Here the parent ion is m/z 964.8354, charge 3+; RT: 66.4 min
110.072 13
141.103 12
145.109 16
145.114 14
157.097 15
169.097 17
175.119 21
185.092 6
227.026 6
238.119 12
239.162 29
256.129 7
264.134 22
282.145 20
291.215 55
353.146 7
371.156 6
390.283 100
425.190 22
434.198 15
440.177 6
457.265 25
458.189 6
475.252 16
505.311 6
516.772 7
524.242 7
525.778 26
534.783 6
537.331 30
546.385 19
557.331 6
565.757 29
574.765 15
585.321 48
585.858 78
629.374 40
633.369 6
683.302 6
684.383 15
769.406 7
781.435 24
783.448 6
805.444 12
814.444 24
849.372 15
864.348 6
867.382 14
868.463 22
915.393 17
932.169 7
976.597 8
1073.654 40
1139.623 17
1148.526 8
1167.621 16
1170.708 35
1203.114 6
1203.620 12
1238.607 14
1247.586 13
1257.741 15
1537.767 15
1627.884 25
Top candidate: [iTRAQ4plex]-RSS[Phospho]QPSPTTVPASDSPPAK[iTRAQ4plex]QDVK[iTRAQ4plex] - low, 55%; else [iTRAQ4plex]-RS[Phospho]SQPSPTTVPASDSPPAK[iTRAQ4plex]QDVK[iTRAQ4plex] - low, 40%
From protein: MAP7 domain-containing protein 1 (Map7d1, A2AJI0) | Position in protein: 113-135 | Protein's organism: Mus musculus | Precursor neutral mass: 2891.484 Da
Interpreted peaks (first sequence): y1+ at 291.215, y2+ at 390.283, y3+ at 505.311, y4+ at 633.369, y6+ at 976.597, y7+ at 1073.654, y7++ at 537.331, y8+ at 1170.708, y8++ at 585.858, y9+ at 1257.741, y9++ at 629.374, y13+ at 1627.884, y13++ at 814.444, b4+ at 683.302, b6+ at 867.382, b6++ at 434.198, y13-H2O++ at 805.444, b3-H3PO4+ at 457.265, b4-H3PO4+ at 585.321, b6-H3PO4+ at 769.406, b6-H2O+ at 849.372, b6-H2O++ at 425.190, b8-H2O++ at 524.242, b9-H2O+ at 1148.526, b9-H3PO4++ at 534.783, b9-H2O++ at 574.765, b10-H3PO4+ at 1167.621, b10-H2O+ at 1247.586, b14-H3PO4+ at 1537.767, b21-H3PO4++ at 1203.114, precursor-H3PO4+++ at 932.169, internal PA-CO at 141.103, internal PS-CO at 157.097, internal PA at 169.097, internal PS at 185.092, internal PAS-H2O at 238.119, internal PAS at 256.129, internal PSP-H2O at 264.134, internal PSP at 282.145, internal PASD at 371.156, internal PASDS at 458.189, internal PAK[iTRAQ4plex]QD at 684.383, internal PPAK[iTRAQ4plex]QD at 781.435, internal PAK[iTRAQ4plex]QDV at 783.448, intact tag at 145.109, b21-H3PO4++ M+1 at 1203.620

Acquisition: Species sampled: Mus musculus. The sample: material: primary astrocytes; extract: singly phosphorylated peptides; fraction: 2. Proteolytic enzyme: trypsin. Data acquired on Q Exactive.